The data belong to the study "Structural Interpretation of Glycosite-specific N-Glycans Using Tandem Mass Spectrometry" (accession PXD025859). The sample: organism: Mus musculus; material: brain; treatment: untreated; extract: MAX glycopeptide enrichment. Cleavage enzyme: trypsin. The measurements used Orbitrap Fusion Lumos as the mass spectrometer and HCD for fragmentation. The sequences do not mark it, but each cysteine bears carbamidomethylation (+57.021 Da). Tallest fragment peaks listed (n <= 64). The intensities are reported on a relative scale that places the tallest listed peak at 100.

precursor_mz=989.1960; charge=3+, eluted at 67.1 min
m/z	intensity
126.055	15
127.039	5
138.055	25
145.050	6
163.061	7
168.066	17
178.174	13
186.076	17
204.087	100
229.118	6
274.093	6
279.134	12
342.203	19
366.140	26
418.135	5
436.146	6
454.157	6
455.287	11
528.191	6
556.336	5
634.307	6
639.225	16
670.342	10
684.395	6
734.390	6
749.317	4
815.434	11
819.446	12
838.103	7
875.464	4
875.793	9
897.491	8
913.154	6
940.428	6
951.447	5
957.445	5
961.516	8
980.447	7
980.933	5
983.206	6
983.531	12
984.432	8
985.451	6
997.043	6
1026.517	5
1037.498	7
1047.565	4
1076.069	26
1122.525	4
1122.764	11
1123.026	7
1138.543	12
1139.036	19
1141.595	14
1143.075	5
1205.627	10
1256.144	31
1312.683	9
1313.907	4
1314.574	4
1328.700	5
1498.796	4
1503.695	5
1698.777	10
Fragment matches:
670.342 → y13++
734.390 → y14++ +K
819.446 → y16++ +GL
897.491 → y18++ +GV
961.516 → y19++ +Q
997.043 → y20++ +A
1047.565 → y21++ +T
1076.069 → y22++ +G
1141.595 → y23++ +M
1205.627 → y24++ +Q
1256.144 → y25++ +T
1312.683 → y26++ +I
875.464 → y26+++
913.154 → y27+++ +L
229.118 → b2 +DI
342.203 → b3 +L
455.287 → b4 +I
556.336 → b5 +T
684.395 → b6 +Q
815.434 → b7 +M
1328.700 → b13
1498.796 → b15 +GL
875.793 → y26+++ isotope
Sequence: DILITQMGTAQGVGLKPGPVPEPGAEPHR (confidence 0.90)
PTMs: none
Precursor error: +5.7 ppm
Intensity explained: 33%
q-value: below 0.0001
Protein match: Protein bassoon (Bsn, O88737)
Location: 1820-1848